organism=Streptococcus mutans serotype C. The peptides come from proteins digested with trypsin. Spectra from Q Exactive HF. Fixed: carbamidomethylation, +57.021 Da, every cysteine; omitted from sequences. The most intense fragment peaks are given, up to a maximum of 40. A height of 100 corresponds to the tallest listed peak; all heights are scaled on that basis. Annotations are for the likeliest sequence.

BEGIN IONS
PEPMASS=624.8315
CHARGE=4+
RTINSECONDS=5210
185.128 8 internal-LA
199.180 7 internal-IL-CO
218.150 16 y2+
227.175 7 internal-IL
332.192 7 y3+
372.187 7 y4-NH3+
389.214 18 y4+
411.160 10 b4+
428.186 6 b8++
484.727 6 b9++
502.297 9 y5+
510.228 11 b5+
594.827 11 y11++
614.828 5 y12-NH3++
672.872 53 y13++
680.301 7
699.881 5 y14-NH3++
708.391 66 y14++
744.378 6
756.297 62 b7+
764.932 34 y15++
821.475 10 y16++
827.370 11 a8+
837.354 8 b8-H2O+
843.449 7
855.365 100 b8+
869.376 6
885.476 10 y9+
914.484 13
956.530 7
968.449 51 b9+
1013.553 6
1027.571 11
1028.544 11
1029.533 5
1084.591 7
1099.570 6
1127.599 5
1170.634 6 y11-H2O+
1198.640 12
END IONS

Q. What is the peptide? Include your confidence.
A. ASHDVDMVILAVGFRPNTALGNAK (very strong, 99%)

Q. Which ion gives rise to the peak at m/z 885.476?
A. m/z 885.476, ion y9+, the last 9 residues (PNTALGNAK), charge 1+.